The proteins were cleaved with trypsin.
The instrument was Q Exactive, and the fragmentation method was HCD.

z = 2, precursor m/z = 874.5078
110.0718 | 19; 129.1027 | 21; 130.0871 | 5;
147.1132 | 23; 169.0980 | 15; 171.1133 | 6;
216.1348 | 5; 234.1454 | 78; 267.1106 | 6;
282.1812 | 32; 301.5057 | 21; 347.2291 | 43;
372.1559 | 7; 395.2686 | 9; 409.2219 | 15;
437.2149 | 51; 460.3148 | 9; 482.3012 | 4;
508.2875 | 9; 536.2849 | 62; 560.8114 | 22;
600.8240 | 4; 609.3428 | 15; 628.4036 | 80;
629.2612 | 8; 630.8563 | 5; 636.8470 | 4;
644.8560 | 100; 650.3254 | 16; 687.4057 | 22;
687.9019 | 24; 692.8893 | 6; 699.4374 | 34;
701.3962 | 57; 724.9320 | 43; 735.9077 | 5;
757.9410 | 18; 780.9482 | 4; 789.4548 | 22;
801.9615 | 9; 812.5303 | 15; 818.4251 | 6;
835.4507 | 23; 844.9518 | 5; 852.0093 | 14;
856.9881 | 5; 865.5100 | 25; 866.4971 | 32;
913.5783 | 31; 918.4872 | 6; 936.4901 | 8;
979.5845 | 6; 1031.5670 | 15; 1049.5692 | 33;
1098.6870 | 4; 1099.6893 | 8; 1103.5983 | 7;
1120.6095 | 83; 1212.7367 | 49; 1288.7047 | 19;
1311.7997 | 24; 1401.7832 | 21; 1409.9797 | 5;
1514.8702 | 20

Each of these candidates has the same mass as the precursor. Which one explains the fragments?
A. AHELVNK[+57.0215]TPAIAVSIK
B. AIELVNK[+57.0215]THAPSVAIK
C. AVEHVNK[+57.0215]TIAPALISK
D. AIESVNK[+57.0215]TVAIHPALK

C.

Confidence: 90%
Fragment assignments: 147.1132 y1 | 234.1454 y2 | 347.2291 y3 | 460.3148 y4 | 628.4036 y6 | 699.4374 y7 | 812.5303 y8 | 913.5783 y9 | 1098.6870 y10 | 1212.7367 y11 | 1311.7997 y12 | 724.9320 y13++ | 789.4548 y14++ | 171.1133 b2 | 437.2149 b4 | 536.2849 b5 | 650.3254 b6 | 835.4507 b7 | 936.4901 b8 | 1049.5692 b9 | 1120.6095 b10 | 560.8114 b10++ | 609.3428 b11++ | 1288.7047 b12 | 644.8560 b12++ | 1401.7832 b13 | 701.3962 b13++ | 1514.8702 b14 | 757.9410 b14++ | 129.1027 y1-H2O | 130.0871 y1-NH3 | 216.1348 y2-H2O | 780.9482 y14-NH3++ | 818.4251 b7-NH3 | 918.4872 b8-H2O | 1031.5670 b9-H2O | 1103.5983 b10-NH3 | 600.8240 b11-NH3++ | 692.8893 b13-NH3++ | 409.2219 a4 | 508.2875 a5 | 865.5100 precursor-H2O++ | 169.0980 int AP | 267.1106 int EH | 282.1812 int IAP | 395.2686 int PALI | 482.3012 int PALIS | 110.0718 imm H